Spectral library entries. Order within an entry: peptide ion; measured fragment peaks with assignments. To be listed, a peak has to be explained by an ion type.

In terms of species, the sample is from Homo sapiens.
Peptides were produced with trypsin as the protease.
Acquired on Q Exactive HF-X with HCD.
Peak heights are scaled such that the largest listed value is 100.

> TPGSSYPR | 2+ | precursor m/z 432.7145
- 763.3715|8.5 <y(7)>
- 666.3199|52.9 <y(6)>
- 609.2999|13.6 <y(5)>
- 522.2659|10.6 <y(4)>
- 423.7102|8.2 <precursor-H2O²⁺>
- 382.1902|100.0 <y(7)²⁺>
- 373.1809|13.6 <y(7)-H2O²⁺>
- 272.1709|6.4 <y(2)>
- 255.1446|8.6 <y(2)-NH3>
- 199.1067|15.6 <b(2)>
- 175.1187|42.3 <y(1)>
- 171.1125|36.2 <a(2)>
- 158.0924|8.7 <y(1)-NH3>
- 136.0757|16.0 <imm. Y>
- 112.0871|7.3 <imm. R-NH3>
- 74.0607|46.1 <a(1)>
- 70.0658|96.8 <imm. P>
Match probability: 0.99

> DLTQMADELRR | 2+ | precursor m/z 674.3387
- 1173.5483|12.4 <b(10)>
- 890.4411|9.6 <y(7)>
- 873.4198|21.7 <y(7)-NH3>
- 759.4022|11.1 <y(6)>
- 742.3772|15.6 <y(6)-NH3>
- 665.8243|30.6 <precursor-NH3²⁺>
- 665.3312|24.8 <precursor-H2O²⁺>
- 616.8208|99.3 <y(10)²⁺>
- 573.3469|34.0 <y(4)>
- 560.2802|28.9 <y(9)²⁺>
- 509.7545|9.6 <y(8)²⁺>
- 458.2236|11.5 <b(4)>
- 440.2144|9.5 <b(4)-H2O>
- 330.1649|18.1 <b(3)>
- 312.1527|11.5 <b(3)-H2O>
- 229.1171|36.5 <b(2)>
- 201.1227|60.5 <a(2)>
- 175.1193|100.0 <y(1)>
- 112.0866|15.5 <imm. R-NH3>
- 104.0526|9.6 <imm. M>
- 102.0551|22.3 <imm. E>
- 101.0711|24.2 <imm. Q>
Match probability: 0.99